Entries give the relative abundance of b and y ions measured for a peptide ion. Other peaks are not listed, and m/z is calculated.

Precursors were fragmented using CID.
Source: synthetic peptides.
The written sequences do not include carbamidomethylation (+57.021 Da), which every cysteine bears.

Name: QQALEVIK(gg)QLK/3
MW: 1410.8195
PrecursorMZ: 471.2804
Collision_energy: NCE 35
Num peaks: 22
147.113 13 y_1
257.124 3 b_2
260.197 15 y_2
315.700 50 y_4++
328.162 2 b_3
372.242 85 y_5++
388.255 28 y_3
421.777 100 y_6++
441.246 5 b_4
486.298 65 y_7++
512.793 4 b_8++
542.840 44 y_8++
570.288 19 b_5
576.822 7 b_9++
578.358 54 y_9++
630.393 60 y_4
633.364 5 b_10++
642.388 3 y_10++
669.357 30 b_6
743.477 23 y_5
782.441 7 b_7
842.546 5 y_6

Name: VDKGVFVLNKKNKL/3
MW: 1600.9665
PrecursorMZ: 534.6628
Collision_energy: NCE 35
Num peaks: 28
215.103 4 b_2
260.197 2 y_2
315.719 2 y_5++
343.198 2 b_3
372.740 2 y_6++
373.216 1 b_7++
374.240 3 y_3
400.219 2 b_4
429.758 7 b_8++
478.816 7 y_8++
486.779 3 b_9++
499.287 5 b_5
502.335 25 y_4
552.350 13 y_9++
601.885 5 y_10++
614.874 4 b_11++
630.430 100 y_5
646.356 5 b_6
671.896 2 b_12++
694.443 68 y_12++
735.943 8 b_13++
744.473 17 y_6
745.424 18 b_7
751.956 42 y_13++
857.557 4 y_7
858.508 5 b_8
956.625 1 y_8
972.551 1 b_9

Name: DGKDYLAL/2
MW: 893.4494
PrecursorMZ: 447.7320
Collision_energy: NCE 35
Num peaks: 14
132.102 13 y_1
203.139 26 y_2
301.151 2 b_3
316.223 4 y_3
346.666 2 b_6++
361.708 1 y_6++
382.185 29 b_7++
390.219 3 y_7++
416.178 4 b_4
579.241 5 b_5
594.313 2 y_5
692.325 43 b_6
722.408 2 y_6
763.362 100 b_7

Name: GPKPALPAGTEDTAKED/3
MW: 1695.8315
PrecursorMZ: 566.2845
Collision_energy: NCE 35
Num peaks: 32
226.137 2 b_5++
263.087 11 y_2
282.679 7 b_6++
283.176 5 b_3
331.205 11 b_7++
366.724 10 b_8++
391.182 17 y_3
395.235 8 b_9++
445.758 13 b_10++
451.266 3 b_5
454.696 4 y_8++
462.219 8 y_4
483.207 8 y_9++
510.280 23 b_11++
564.350 4 b_6
618.317 11 b_13++
653.836 23 b_14++
659.312 2 y_13++
661.403 3 b_7
678.294 24 y_6
707.838 3 y_14++
717.883 100 b_15++
732.440 12 b_8
771.886 1 y_15++
782.404 81 b_16++
789.462 6 b_9
807.337 8 y_7
890.509 3 b_10
908.384 2 y_8
965.406 4 y_9
1019.552 2 b_11
1036.443 1 y_10

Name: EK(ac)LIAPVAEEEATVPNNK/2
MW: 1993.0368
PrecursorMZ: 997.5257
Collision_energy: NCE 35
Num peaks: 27
300.155 1 b_2
413.239 7 b_3
472.251 77 y_4
526.324 7 b_4
571.320 6 y_5
597.361 11 b_5
672.367 5 y_6
699.349 2 y_13++
734.868 2 y_14++
743.405 4 y_7
793.482 3 b_7
847.952 2 y_16++
864.519 2 b_8
872.447 4 y_8
933.004 2 y_17++
1122.604 2 b_10
1130.532 6 y_10
1201.570 10 y_11
1251.647 3 b_11
1300.638 1 y_12
1322.684 4 b_12
1397.691 100 y_13
1423.731 5 b_13
1468.728 51 y_14
1522.800 44 b_14
1581.812 13 y_15
1694.896 8 y_16